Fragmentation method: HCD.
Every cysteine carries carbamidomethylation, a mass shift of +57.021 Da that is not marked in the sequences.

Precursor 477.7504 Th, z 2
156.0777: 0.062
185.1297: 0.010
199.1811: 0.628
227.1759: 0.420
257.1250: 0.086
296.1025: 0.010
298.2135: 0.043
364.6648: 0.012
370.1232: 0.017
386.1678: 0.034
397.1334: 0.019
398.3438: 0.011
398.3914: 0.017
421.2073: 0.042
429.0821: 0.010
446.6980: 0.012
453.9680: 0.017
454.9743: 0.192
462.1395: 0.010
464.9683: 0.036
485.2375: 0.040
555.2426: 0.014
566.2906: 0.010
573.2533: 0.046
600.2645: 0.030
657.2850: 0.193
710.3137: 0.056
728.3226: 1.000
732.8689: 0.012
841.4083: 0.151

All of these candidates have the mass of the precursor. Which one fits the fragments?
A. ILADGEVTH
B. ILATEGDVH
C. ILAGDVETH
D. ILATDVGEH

Answer: C, ILAGDVETH. Matches among the b and y ions: 10 for A, 8 for B, 12 for C and 8 for D.

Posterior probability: 0.99
Labelled peaks: y7 728.3226, a2 199.1811, b2 227.1759, y6 657.2850, y8 841.4083, y2 257.1250, y1 156.0777, y7-H2O 710.3137, b3 298.2135, y8^2 421.2073, y4 485.2375, y3 386.1678, y5 600.2645, y7^2 364.6648, LA internal 185.1297